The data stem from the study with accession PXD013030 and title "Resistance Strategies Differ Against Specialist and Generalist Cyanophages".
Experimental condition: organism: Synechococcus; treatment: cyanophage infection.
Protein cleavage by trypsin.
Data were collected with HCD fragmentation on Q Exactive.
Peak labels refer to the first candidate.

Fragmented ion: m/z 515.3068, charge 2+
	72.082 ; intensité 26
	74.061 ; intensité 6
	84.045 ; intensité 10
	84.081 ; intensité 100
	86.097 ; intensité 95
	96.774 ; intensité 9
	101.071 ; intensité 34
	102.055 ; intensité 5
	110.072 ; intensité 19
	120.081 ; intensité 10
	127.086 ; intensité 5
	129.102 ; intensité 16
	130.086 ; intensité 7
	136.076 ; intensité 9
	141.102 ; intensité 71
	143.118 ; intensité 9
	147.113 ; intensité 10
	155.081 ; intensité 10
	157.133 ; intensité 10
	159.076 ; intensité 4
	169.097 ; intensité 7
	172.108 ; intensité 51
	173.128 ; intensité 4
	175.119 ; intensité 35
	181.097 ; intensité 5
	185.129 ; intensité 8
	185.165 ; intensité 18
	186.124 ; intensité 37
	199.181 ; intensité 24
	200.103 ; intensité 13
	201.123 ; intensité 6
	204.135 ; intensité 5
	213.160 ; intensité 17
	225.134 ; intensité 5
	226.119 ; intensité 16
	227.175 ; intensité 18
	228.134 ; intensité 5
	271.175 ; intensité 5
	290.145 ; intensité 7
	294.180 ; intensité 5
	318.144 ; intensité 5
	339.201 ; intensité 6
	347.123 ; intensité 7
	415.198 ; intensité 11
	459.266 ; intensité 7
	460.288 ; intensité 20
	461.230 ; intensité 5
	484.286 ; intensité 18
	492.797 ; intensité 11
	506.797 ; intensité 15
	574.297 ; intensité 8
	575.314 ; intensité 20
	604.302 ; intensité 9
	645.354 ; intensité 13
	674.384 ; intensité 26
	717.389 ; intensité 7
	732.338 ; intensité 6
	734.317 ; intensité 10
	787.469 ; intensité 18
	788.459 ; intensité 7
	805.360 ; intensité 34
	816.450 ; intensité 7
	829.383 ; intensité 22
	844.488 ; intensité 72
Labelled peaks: 175.119 (y1), 460.288 (y4), 575.314 (y5), 674.384 (y6), 787.469 (y7), 844.488 (y8), 186.124 (b1), 271.175 (y2-NH3), 225.134 (b2-H2O), 226.119 (b2-NH3), 339.201 (b3-NH3), 506.797 (parent-NH3(2+)), 72.082 (immonium V), 74.061 (immonium T), 84.081 (immonium K-NH3), 86.097 (immonium L/I)
Candidate: (+57.02)-KGLVDTALR
ID confidence: 70%
Lower-ranked matches: K(+57.02)GLVDTALR (20%)
Observed mass: 1028.599 Da